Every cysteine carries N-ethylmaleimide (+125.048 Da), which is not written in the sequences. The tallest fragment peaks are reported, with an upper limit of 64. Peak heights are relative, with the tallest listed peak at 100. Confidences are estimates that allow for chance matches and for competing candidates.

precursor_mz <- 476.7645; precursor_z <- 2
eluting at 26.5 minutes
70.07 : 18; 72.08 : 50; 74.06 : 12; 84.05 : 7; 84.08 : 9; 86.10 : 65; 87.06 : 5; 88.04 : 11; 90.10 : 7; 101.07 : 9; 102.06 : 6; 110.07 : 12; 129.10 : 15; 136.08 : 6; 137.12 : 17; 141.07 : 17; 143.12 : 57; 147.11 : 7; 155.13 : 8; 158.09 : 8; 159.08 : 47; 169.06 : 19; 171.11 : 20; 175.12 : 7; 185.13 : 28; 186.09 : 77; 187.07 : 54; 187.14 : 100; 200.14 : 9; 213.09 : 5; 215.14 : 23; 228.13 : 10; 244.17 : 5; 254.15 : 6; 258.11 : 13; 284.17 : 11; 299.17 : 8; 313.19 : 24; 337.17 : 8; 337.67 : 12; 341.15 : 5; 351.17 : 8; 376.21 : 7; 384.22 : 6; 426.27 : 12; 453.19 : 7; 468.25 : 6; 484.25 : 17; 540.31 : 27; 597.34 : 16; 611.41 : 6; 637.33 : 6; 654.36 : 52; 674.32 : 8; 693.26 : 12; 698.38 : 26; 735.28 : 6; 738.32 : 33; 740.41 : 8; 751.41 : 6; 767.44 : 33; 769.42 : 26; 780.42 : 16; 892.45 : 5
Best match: ANLNNIQR(+10.01)
Certainty: very strong
Modifications: a heavy SILAC label on R8; Calculated monoisotopic mass: 951.5125 Da; Mass error: +2.0 ppm; Bonds covered: 6 of 7; Source protein: Cwc25 (Cwc25, Q9VQF5); Observed mass: 951.514 Da; Stretches of unproven order: A1-N2
Fragment ions:
  84.05 immonium Q-NH3
  86.10 immonium L/I
  87.06 immonium N
  101.07 immonium Q
  158.09 a2
  169.06 b2-NH3
  185.13 y1
  186.09 b2
  299.17 b3
  313.19 y2
  384.22 y6^2+
  426.27 y3
  468.25 precursor-NH3^2+
  540.31 y4
  637.33 y5-NH3
  654.36 y5
  767.44 y6

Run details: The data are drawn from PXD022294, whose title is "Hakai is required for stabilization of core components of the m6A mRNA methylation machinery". Species: Drosophila melanogaster. Proteolytic enzyme: trypsin. Instrument = Q Exactive Plus; fragmentation = HCD.